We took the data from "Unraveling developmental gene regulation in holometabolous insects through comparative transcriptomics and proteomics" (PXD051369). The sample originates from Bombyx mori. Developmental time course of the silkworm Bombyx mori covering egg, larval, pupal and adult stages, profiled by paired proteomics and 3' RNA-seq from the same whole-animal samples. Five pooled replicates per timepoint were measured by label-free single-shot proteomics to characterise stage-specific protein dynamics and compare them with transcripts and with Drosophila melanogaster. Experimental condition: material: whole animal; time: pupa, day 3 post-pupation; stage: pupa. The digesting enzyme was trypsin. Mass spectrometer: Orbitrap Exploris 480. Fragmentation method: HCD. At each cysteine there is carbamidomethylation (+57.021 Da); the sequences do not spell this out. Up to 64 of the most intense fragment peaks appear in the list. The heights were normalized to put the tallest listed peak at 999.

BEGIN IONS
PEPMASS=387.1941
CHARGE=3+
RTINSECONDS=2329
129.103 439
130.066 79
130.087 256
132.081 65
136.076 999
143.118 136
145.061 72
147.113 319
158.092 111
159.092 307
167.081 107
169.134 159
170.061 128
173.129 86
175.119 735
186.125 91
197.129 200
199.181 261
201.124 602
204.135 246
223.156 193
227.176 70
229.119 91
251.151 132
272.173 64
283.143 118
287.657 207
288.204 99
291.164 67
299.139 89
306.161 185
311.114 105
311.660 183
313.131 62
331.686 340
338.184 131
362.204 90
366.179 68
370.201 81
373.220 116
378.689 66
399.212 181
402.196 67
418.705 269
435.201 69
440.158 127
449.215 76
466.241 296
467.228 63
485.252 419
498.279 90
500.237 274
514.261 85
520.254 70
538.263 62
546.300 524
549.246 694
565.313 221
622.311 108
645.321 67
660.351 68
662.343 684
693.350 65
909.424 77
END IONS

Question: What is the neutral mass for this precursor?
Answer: Computed: 1158.560 Da. Method: (m/z − 1.00728) × 3.

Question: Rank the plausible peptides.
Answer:
1. HIDTAHFYR (99%)

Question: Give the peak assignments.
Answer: imm(Y) at 136.08, y1-NH3 at 158.09, y1 at 175.12, a2 at 223.16, b2 at 251.15, y4 2+ at 311.66, y2 at 338.18, b3 at 366.18, b4-H2O at 449.22, b4 at 467.23, y3 at 485.25, b5-H2O at 520.25, b5 at 538.26, y4 at 622.31, y5 at 693.35, y7 at 909.42

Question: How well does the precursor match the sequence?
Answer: The error is +3.0 ppm, given a calculated m/z of 387.1930.

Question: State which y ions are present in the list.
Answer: y1, y2, y3, y4, y5 and y7.

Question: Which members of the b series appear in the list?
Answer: b2, b3, b4 and b5.